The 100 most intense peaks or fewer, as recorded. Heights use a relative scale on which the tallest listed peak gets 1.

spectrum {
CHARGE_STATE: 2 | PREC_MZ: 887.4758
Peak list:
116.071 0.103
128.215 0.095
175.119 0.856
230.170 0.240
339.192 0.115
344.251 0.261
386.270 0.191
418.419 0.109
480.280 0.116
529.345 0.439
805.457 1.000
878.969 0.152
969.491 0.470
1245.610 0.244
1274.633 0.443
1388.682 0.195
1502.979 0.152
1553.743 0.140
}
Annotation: 805.457 = y6 | 175.119 = y1 | 969.491 = b6 | 1274.633 = y10 | 529.345 = y4 | 1245.610 = b8 | 230.170 = intact tag | 1388.682 = y11 | 386.270 = b1 | 878.969 = precursor-17(2+)
Proposed sequence: [+229.1629]-RNPQEDFELIQR, probability 90%
Modified residues: a TMT 6/10/11-plex tag on the N-terminus | Theoretical neutral mass: 1772.9372 Da | Share of listed intensity explained: 79% | Bonds covered: 5 of 11 | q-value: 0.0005 | From protein: Mitogen-activated protein kinase kinase kinase kinase 3 (MAP4K3, Q8IVH8) | Residues: 10-21

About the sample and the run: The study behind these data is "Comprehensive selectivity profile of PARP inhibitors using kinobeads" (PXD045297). Origin (species): Homo sapiens. Sample details: material: lysate mix of HEK293, K-562, HepG2 cells and placenta; method: kinobeads pull-down, TMT labelled. Digestion of the proteins employed trypsin.